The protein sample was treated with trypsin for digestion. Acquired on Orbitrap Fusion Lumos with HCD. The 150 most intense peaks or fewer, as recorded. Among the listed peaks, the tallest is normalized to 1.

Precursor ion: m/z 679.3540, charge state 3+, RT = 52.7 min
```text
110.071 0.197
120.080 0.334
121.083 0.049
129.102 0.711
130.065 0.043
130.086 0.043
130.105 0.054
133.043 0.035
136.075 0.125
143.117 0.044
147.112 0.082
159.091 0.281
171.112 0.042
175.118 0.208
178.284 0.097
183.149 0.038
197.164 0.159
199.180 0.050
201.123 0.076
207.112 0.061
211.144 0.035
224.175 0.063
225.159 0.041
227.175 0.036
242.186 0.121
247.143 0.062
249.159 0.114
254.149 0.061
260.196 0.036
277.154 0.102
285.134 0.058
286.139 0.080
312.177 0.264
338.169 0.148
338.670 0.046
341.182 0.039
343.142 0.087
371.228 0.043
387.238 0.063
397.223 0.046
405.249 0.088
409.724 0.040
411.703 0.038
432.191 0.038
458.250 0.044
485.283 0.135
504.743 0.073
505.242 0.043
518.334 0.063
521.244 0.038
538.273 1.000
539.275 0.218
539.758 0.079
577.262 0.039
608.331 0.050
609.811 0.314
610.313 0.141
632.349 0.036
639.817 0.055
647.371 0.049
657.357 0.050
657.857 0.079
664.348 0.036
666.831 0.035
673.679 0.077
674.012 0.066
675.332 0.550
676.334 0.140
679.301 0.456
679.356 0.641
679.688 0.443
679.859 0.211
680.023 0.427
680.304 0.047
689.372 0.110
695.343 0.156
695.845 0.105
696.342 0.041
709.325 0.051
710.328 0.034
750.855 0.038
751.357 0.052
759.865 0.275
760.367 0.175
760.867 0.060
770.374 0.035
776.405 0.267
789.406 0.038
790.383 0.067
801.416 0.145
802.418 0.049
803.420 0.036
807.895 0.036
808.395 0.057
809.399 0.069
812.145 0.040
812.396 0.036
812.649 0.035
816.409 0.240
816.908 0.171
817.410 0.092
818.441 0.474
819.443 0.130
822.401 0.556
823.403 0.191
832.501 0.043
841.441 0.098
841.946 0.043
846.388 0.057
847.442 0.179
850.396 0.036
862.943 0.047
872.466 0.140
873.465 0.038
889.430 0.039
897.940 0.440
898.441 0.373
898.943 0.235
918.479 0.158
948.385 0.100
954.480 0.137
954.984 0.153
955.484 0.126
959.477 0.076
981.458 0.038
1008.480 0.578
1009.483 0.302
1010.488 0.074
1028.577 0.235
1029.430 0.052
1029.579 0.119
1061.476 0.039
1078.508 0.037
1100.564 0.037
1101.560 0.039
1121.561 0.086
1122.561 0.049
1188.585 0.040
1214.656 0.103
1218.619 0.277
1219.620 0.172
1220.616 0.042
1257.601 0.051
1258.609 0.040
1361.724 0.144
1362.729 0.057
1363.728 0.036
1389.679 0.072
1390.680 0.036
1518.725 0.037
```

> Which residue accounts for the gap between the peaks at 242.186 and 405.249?
The peaks are 163.063 apart, matching tyrosine (Y) with residue mass 163.063.

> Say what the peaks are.
175.118	y1 +R
312.177	y2 +H
538.273	y4 +PE
675.332	y5 +H
338.169	y5++
822.401	y6 +F
411.703	y6++
1008.480	y7 +W
504.743	y7++
1121.561	y8 +L
1218.619	y9 +P
609.811	y9++
666.831	y10++ +N
1389.679	y11 +G
695.343	y11++
1518.725	y12 +E
759.865	y12++
816.409	y13++ +L
897.940	y14++ +Y
954.480	y15++ +L
242.186	b2 +KL
405.249	b3 +Y
518.334	b4 +L
647.371	b5 +E
818.441	b7 +GN
409.724	b7++
458.250	b8++ +P
1028.577	b9 +L
1214.656	b10 +W
1361.724	b11 +F
862.943	b14++ +HPE
521.244	y4-NH3
750.855	y12-H2O++
751.357	y12-NH3++
807.895	y13-NH3++
889.430	y14-NH3++
224.175	b2-H2O
225.159	b2-NH3
387.238	b3-H2O
801.416	b7-NH3
673.679	parent-NH3+++
679.356	parent+++
183.149	int PL-CO
211.144	int PL
249.159	int LY-CO
277.154	int LY
285.134	int FH
397.223	int PLW
110.071	H immonium
120.080	F immonium
136.075	Y immonium
159.091	W immonium
121.083	F immonium isotope
338.670	y5++ isotope
505.242	y7++ isotope
539.275	y4 isotope
610.313	y9++ isotope
674.012	parent-NH3+++ isotope
676.334	y5 isotope
679.688	parent+++ isotope
680.023	parent+++ 2nd isotope
695.845	y11++ isotope
696.342	y11++ 2nd isotope
760.367	y12++ isotope
760.867	y12++ 2nd isotope
802.418	b7-NH3 isotope
803.420	b7-NH3 2nd isotope
808.395	y13-NH3++ isotope
816.908	y13++ isotope
817.410	y13++ 2nd isotope
819.443	b7 isotope
823.403	y6 isotope
898.441	y14++ isotope
898.943	y14++ 2nd isotope
954.984	y15++ isotope
955.484	y15++ 2nd isotope
1009.483	y7 isotope
1010.488	y7 2nd isotope
1029.579	b9 isotope
1122.561	y8 isotope
1219.620	y9 isotope
1220.616	y9 2nd isotope
1362.729	b11 isotope
1363.728	b11 2nd isotope
1390.680	y11 isotope

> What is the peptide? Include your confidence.
KLYLEGNPLWFHPEHR (0.99)

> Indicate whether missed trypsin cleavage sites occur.
1, on the C-terminal side of K1.

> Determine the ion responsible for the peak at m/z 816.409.
m/z 816.409 is assigned as y13++, that is, the last 13 residues (LEGNPLWFHPEHR), charge 2+.